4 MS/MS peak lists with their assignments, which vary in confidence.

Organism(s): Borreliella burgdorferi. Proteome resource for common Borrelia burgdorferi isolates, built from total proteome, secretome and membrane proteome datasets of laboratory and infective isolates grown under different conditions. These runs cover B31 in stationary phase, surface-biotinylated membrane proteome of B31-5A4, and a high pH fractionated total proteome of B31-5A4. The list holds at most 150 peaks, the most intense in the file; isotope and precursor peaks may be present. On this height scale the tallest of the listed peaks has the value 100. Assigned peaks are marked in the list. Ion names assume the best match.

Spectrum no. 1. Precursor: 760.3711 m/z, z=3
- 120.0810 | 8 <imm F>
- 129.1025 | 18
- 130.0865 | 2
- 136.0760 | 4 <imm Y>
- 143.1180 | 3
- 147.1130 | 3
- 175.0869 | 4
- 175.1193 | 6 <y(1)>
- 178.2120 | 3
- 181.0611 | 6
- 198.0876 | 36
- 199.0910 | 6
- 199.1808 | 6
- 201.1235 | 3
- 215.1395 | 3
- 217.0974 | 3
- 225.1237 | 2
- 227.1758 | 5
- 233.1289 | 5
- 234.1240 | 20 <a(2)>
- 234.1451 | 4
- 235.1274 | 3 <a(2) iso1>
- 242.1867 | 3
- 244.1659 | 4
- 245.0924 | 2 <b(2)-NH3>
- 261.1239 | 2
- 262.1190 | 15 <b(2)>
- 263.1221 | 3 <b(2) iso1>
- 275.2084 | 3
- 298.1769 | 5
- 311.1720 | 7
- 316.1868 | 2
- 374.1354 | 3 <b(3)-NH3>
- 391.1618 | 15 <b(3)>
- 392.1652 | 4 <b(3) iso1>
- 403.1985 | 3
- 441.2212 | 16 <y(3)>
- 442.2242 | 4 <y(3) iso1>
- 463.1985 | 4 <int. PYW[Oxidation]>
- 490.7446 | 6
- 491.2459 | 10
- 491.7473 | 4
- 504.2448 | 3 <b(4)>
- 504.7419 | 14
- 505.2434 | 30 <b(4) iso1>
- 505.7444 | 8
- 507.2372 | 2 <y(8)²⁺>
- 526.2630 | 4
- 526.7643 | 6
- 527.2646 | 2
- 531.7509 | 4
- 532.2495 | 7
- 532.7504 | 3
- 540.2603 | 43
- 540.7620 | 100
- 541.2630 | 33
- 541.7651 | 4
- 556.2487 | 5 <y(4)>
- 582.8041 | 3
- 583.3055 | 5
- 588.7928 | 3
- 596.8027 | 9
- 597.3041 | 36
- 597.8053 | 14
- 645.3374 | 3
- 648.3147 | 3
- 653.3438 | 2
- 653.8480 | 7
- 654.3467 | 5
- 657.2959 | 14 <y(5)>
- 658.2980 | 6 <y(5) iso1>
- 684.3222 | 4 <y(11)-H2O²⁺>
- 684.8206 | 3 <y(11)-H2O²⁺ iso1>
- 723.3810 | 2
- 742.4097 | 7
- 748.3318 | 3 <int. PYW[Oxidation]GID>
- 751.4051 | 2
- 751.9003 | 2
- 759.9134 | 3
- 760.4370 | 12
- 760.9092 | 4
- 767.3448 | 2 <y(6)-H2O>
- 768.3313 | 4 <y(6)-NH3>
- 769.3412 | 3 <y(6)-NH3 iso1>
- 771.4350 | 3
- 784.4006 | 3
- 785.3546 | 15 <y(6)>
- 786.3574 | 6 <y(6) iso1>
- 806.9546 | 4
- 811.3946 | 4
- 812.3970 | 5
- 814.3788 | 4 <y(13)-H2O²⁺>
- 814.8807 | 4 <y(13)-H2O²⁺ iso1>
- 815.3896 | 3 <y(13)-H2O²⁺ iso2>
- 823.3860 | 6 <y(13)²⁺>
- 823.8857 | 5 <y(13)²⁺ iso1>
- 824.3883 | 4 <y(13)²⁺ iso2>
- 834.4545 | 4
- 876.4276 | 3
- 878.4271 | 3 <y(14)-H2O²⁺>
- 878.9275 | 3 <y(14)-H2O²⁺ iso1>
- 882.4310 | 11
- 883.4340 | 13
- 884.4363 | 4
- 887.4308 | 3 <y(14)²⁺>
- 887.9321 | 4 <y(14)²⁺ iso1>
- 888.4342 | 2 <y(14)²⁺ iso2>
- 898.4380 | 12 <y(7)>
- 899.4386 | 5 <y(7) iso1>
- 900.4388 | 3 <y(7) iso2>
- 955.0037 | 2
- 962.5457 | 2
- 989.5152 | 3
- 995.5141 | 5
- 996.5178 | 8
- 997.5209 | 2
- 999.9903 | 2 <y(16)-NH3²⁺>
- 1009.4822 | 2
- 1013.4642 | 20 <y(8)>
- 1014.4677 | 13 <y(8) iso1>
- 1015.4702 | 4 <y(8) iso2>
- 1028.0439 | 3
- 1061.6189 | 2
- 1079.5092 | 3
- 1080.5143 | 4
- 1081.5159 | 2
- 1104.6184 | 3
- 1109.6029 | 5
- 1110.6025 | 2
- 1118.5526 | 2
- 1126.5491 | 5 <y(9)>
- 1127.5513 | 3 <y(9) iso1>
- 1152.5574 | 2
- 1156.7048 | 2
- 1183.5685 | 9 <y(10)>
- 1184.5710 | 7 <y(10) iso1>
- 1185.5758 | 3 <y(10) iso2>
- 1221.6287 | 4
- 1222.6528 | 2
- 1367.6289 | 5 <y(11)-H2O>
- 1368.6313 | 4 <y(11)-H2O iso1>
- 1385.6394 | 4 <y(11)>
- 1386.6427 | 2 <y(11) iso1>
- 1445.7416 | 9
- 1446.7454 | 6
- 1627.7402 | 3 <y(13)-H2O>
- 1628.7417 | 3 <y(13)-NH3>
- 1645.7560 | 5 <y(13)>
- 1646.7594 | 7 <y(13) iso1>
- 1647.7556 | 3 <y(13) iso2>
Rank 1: NFEIKPYW[Oxidation]GIDLQTDHER as its M+2 isotope
Reliability: 99%

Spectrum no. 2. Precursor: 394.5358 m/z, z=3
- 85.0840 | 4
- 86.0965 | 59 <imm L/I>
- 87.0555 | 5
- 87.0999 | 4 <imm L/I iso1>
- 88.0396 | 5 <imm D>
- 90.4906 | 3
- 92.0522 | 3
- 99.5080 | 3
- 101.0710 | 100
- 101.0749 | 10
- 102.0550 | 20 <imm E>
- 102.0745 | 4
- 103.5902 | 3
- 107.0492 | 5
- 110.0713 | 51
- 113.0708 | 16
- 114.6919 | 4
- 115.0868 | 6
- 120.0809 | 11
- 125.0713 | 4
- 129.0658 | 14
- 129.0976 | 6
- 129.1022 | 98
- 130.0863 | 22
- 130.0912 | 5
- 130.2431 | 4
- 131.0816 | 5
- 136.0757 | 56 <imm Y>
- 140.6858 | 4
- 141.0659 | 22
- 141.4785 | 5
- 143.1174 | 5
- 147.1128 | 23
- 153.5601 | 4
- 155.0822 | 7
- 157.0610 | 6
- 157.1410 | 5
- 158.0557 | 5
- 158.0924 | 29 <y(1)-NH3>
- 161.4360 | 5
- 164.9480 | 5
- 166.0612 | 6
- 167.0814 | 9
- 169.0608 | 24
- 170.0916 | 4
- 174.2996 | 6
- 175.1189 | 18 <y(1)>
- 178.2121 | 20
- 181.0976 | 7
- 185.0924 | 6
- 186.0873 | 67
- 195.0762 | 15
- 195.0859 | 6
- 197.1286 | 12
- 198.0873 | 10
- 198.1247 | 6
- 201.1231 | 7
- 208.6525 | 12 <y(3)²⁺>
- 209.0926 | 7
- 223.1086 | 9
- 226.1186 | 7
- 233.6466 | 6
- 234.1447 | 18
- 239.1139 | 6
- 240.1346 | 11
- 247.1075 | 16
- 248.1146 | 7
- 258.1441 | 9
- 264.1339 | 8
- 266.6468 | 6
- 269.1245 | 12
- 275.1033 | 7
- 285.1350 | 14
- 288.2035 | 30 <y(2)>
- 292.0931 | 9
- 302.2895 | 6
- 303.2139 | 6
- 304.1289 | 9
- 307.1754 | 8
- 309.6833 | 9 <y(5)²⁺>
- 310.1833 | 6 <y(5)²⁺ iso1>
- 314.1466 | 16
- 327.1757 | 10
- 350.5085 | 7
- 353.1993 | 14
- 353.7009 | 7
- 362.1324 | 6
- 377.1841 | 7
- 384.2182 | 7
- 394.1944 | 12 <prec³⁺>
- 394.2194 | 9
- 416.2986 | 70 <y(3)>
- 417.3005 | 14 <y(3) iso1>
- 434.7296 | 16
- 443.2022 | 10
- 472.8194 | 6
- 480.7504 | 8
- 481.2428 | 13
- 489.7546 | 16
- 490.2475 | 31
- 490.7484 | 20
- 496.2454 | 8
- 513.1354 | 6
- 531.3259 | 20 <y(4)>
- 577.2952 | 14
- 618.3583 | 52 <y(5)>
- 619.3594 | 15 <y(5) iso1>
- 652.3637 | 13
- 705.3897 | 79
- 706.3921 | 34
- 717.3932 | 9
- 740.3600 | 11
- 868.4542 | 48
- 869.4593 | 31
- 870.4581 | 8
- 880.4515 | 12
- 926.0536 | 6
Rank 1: [Acetyl]-IDYESDKLR as its M+1 isotope
Reliability: 99%

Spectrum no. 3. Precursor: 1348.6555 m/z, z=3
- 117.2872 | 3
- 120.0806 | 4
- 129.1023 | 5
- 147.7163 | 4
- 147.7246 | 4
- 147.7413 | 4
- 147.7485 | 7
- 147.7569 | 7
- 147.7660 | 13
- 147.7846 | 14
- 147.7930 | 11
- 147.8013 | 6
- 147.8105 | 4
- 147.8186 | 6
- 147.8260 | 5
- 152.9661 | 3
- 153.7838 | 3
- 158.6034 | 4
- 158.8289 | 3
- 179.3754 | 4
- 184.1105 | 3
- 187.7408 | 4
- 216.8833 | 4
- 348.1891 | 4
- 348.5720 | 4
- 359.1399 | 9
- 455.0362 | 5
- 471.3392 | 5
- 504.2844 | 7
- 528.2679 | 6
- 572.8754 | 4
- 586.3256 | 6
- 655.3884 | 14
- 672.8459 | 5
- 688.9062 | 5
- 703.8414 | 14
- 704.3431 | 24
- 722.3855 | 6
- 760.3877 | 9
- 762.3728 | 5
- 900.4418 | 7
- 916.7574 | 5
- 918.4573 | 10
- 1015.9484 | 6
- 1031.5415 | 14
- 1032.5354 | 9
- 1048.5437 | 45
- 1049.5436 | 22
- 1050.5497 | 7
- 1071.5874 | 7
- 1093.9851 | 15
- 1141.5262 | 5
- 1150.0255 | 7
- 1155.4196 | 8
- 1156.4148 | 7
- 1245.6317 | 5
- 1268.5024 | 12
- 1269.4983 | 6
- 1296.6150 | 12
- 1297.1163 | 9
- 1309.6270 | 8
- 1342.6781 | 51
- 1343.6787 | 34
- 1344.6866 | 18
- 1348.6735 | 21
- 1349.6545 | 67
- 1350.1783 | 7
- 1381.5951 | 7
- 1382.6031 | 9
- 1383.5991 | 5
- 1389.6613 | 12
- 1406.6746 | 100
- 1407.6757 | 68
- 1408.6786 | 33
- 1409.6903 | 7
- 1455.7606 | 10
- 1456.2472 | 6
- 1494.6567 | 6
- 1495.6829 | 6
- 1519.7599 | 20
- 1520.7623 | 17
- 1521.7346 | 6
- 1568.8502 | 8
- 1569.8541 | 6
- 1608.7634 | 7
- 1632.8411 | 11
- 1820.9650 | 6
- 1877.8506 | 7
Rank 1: no confident match

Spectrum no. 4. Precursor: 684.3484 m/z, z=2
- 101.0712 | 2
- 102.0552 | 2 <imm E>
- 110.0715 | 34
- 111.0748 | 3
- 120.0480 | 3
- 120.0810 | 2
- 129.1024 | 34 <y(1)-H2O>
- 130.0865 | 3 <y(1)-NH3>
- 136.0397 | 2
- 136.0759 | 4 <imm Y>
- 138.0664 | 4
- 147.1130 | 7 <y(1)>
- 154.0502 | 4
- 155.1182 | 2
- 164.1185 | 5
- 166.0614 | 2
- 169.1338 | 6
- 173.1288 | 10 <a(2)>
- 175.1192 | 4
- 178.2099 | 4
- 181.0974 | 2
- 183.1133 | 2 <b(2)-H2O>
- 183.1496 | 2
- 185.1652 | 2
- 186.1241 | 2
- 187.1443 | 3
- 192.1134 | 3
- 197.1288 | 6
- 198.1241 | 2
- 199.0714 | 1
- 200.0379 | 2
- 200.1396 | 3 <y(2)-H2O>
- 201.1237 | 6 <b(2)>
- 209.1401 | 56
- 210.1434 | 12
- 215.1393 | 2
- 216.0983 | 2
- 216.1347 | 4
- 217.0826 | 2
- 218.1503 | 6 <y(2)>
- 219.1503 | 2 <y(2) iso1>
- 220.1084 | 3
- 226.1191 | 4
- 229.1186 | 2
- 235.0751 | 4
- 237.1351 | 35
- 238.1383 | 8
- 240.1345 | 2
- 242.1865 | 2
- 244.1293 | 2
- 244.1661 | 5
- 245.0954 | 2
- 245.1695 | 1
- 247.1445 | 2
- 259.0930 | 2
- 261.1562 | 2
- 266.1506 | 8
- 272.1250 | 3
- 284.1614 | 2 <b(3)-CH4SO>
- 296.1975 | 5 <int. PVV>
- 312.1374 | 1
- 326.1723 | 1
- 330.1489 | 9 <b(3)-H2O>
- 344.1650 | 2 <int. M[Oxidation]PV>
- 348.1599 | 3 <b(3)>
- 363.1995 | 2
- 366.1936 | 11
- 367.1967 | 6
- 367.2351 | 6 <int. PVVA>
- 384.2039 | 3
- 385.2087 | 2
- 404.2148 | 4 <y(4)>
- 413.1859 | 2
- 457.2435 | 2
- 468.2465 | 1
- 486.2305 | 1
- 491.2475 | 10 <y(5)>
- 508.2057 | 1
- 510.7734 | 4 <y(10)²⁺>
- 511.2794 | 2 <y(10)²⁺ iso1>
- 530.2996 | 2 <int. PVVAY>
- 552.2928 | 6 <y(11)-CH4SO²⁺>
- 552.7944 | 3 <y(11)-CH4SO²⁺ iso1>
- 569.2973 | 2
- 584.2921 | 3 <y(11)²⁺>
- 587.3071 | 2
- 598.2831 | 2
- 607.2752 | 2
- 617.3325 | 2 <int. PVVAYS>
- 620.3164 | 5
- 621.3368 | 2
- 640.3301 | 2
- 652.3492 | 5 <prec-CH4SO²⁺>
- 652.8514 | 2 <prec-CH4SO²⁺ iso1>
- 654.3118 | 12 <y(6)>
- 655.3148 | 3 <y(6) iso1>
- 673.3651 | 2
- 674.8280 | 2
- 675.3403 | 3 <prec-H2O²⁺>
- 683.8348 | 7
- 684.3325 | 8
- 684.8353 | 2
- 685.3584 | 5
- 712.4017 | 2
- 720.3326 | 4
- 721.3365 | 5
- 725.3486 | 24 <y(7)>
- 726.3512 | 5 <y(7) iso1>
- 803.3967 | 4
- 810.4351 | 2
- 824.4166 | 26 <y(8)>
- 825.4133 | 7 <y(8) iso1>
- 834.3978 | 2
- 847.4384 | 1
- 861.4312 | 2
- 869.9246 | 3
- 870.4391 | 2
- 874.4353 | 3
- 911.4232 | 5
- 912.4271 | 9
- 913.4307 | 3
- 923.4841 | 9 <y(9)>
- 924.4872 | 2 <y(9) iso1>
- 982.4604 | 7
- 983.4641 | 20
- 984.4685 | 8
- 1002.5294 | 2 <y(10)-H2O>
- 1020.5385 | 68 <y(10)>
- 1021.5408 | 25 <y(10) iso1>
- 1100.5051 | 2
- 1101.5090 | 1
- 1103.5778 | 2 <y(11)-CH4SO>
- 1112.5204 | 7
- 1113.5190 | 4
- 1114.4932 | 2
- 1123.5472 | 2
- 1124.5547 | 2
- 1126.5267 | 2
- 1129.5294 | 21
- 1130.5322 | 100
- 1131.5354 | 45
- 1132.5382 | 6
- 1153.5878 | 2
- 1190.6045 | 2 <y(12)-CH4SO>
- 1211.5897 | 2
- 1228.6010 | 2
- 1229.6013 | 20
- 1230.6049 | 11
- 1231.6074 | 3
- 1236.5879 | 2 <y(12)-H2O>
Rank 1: ISM[Oxidation]PVVAYSGEAK
Reliability: 99%